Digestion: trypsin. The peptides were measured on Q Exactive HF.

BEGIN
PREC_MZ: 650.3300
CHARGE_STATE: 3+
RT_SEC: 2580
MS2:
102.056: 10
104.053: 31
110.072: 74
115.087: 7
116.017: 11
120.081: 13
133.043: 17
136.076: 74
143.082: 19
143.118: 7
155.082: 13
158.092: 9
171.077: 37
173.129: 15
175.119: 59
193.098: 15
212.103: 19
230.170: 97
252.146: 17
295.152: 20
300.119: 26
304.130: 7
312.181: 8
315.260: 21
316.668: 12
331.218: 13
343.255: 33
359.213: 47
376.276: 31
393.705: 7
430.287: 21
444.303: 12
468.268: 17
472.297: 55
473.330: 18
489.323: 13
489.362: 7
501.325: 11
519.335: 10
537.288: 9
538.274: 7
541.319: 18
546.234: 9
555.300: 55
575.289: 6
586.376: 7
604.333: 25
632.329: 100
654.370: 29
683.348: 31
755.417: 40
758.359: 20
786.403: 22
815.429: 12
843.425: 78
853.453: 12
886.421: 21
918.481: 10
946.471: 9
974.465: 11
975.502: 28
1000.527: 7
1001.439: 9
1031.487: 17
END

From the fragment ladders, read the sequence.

The precursor at m/z 650.3300, charge 3+, has a neutral mass of 1947.968 Da.

y ions, from the C-terminus, starting at water plus a proton (19.018):
y1 175.119: +156.101 = R
y2 312.181: +137.062 = H
y? 468.268: +156.087 = a gap (could be R, or G + V, in either order)
y? 555.300: +87.032 = S
y? 654.370: +99.070 = V
y? 755.417: +101.047 = T
y? 918.481: +163.064 = Y
y? 975.502: +57.021 = G
From: last y ion; to: whole peptide (MH+); difference: 973.47 = an unresolved gap

b fragments, read from the N-terminus, starting with one proton (1.007):
b1 359.213: +358.206 = E with the terminal +229.16
b2 472.297: +113.084 = L/I
b3 632.329: +160.032 = C(+57.02)
b5 786.403: +154.074 = a gap (could be G + P, in either order)
b6 843.425: +57.022 = G
b7 974.465: +131.040 = M
b8 1031.487: +57.022 = G

Result: [+229.1629]-ELC[+57.0215](154.074 Da)GMGYTVS(156.087 Da)HR, incomplete where a mass is shown. Any L could be I.

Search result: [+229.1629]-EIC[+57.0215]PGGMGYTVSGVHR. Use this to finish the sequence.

Gap 154.074 -> PG (154.074)
Gap 156.087 -> GV (156.090)
Total: 1947.950 Da calculated, 1947.968 Da from the precursor.

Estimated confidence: strong, 90%
Ions assigned: 102.056: immonium E, 104.053: immonium M, 110.072: immonium H, 133.043: immonium C(cam), 136.076: immonium Y, 155.082: int(PG), 158.092: y1-17, 175.119: y1, 212.103: int(PGG), 230.170: cleaved tag, 295.152: y2-17, 312.181: y2, 331.218: a1, 359.213: b1, 444.303: a2, 468.268: y4, 472.297: b2, 537.288: y5-18, 538.274: y5-17, 555.300: y5, 604.333: a3, 632.329: b3, 654.370: y6, 755.417: y7, 786.403: b5, 815.429: a6, 843.425: b6, 918.481: y8, 946.471: a7, 974.465: b7, 975.502: y9, 1031.487: b8